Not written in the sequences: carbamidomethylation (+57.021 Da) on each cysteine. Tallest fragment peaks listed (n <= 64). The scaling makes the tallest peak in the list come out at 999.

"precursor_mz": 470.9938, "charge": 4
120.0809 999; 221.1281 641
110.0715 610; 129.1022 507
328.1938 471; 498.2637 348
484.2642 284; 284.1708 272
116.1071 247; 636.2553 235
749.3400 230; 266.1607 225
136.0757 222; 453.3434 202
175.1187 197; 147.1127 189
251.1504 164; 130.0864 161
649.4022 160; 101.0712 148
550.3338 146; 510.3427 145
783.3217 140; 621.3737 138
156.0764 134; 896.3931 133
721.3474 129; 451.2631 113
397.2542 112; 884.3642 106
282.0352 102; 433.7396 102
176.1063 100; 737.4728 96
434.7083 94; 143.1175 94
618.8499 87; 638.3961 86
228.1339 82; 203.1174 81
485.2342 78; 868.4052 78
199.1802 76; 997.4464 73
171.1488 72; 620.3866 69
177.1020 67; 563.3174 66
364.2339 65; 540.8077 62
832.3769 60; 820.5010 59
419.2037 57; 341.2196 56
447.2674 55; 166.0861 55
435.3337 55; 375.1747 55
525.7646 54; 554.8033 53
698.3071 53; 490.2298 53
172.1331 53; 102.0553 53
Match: TFDRFCGLM[Oxidation]VQLLHK
ID confidence: confident
Calculated mass: 1879.9437 Da | Share of listed intensity explained: 47% | Species: Homo sapiens | Measured neutral mass: 1879.946 Da | Residues the ladder does not order: T1-G7
What each peak is: 101.0712 immonium Q, 110.0715 immonium H, 120.0809 immonium F, 129.1022 y1-H2O, 130.0864 y1-NH3, 147.1127 y1, 221.1281 a2, 266.1607 y2-H2O, 284.1708 y2, 341.2196 VQL internal, 364.2339 LLH internal, 397.2542 y3, 419.2037 FDR internal, 490.2298 b8-H2O++, 510.3427 y4, 621.3737 y5-NH3, 638.3961 y5, 737.4728 y6, 820.5010 y7-CH4SO, 884.3642 b7, 997.4464 b8

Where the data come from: The sample was taken from Homo sapiens. Experimental condition: material: fibroblast cells; treatment: interleukin 1-beta; extract: nuclear protein fraction; method: data-dependent LC-MS/MS, Q Exactive, label-free. enzyme=trypsin. Which fragmentation method? HCD.